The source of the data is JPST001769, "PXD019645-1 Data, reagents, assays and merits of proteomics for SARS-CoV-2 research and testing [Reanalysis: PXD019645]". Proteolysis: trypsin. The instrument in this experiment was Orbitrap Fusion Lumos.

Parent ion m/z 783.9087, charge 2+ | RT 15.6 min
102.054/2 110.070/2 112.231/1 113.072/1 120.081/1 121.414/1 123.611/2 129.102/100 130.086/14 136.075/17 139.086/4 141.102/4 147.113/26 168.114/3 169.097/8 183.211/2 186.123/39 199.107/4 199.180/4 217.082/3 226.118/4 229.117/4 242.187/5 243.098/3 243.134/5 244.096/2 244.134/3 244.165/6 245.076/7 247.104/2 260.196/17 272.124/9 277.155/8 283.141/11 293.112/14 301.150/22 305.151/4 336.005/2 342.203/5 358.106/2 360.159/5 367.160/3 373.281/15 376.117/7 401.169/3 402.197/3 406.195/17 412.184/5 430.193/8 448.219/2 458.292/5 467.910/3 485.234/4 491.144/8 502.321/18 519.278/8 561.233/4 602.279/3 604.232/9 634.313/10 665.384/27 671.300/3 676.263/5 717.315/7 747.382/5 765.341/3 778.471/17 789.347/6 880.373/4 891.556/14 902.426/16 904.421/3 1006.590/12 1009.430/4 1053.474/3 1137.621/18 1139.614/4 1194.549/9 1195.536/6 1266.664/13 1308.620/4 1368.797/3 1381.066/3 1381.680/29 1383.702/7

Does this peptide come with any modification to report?
No modifications to list.

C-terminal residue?
It is lysine (K).

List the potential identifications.
* GKDEMDLLYELLK, 99%

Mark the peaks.
ion	m/z
y1-18	129.102
b2	186.123
y11	1381.680
y5	665.384
y1	147.113
b3	301.150
y4	502.321
y9	1137.621
imm(Y)	136.075
int(LYE)	406.195
y6	778.471
y2	260.196
b8	902.426
y3	373.281
y7	891.556
y1-17	130.086
int(YE)	293.112
y10	1266.664
y8	1006.590
b3-18	283.141
int(DEMD)	491.144
b2-17	169.097
int(LLYE)	519.278
b4	430.193
int(LY)	277.155
int(DEM)	376.117
int(DE)	245.076
b7	789.347
int(MDL)	360.159
y2-18	242.187
b6	676.263
int(DLL)	342.203
b4-18	412.184
int(EL)	243.134
b5	561.233
int(DL)	229.117
b2-18	168.114
int(DE-28)	217.082
a4	402.197
int(DEM-18)	358.106
imm(E)	102.054